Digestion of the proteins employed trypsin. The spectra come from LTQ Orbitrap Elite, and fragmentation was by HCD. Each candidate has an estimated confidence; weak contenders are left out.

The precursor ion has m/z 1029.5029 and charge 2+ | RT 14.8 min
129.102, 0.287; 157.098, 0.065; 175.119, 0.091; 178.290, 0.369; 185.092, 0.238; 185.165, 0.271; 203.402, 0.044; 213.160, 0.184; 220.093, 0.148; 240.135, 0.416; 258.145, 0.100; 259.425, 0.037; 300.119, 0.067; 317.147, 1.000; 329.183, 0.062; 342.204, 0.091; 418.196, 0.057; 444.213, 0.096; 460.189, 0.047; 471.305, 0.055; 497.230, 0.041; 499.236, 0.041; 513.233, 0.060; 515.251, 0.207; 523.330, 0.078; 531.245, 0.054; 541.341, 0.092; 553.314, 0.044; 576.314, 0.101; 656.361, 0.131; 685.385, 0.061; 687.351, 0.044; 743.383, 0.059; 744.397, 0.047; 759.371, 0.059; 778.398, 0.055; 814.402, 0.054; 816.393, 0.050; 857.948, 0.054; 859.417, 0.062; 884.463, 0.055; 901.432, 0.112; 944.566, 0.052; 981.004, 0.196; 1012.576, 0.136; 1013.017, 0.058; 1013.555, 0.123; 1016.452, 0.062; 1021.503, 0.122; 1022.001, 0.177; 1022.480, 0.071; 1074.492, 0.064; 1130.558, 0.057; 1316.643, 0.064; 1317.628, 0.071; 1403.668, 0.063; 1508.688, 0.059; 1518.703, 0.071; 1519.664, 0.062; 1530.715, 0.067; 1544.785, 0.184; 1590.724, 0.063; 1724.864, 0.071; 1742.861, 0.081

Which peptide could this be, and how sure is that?
  IVEKADSWVEKEEPTPSN | 0.99

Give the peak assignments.
220.09 -> y2+; 317.15 -> y3+; 418.20 -> y4+; 515.25 -> y5+; 901.43 -> y8+; 213.16 -> b2+; 342.20 -> b3+; 541.34 -> b5+; 656.36 -> b6+; 743.38 -> b7+; 300.12 -> y3-NH3+; 497.23 -> y5-H2O+; 523.33 -> b5-H2O+; 1724.86 -> b15-NH3+; 185.17 -> a2+; 329.18 -> int(EKA); 444.21 -> int(EKAD)

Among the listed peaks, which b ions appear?
b2, b3, b5, b6 and b7.

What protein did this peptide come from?
Cell cycle and apoptosis regulator protein 2 (Ccar2, Q8VDP4), residues 905 to 922.

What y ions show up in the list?
y2, y3, y4, y5 and y8.

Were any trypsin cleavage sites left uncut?
The chain stayed uncut after K4 and K11, which makes 2.